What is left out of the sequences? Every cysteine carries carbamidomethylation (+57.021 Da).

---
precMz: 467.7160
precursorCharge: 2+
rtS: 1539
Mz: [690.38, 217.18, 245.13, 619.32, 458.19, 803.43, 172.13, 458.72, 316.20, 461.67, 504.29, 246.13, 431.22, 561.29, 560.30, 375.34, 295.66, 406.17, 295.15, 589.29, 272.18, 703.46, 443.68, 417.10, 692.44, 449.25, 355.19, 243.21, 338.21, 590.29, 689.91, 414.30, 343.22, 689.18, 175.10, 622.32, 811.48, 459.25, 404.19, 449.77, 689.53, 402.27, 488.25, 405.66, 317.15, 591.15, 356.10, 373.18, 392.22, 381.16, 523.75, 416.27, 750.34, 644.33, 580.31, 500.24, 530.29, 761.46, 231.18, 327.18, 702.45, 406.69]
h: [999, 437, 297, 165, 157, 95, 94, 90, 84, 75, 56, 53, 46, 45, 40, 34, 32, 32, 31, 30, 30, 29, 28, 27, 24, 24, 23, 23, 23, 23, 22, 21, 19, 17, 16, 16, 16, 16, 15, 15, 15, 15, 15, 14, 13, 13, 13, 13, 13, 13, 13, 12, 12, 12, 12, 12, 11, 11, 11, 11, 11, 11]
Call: MLADEEAR 99%
Modified residues: none | Theoretical neutral mass: 933.4226 Da | Mass error: -5.5 ppm | Explained intensity: 65% | Backbone bonds with an ion: 5 of 7 | Protein: Uncharacterized protein (AB1Y20_016997, A0AB34I833) | Protein's organism: Prymnesium parvum | Neutral mass: 933.417 Da | Residues the ladder does not order: E6-R8
Fragment ions:
m/z 690.38: y(6)
m/z 217.18: a(2)
m/z 245.13: b(2)
m/z 619.32: y(5)
m/z 803.43: y(7)
m/z 458.72: p-18^2
m/z 316.20: b(3)
m/z 504.29: y(4)
m/z 431.22: b(4)
m/z 560.30: b(5)
m/z 375.34: y(3)

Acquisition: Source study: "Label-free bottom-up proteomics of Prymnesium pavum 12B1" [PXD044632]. Sample species: Prymnesium parvum. Sample details: strain: 12B1; material: lyophilized cell pellet; extract: tryptic peptides (urea/SDS lysate). Digest: trypsin. Fragmentation: CID; instrument: Orbitrap Fusion. Fragment m/z values are accurate only to about 0.5.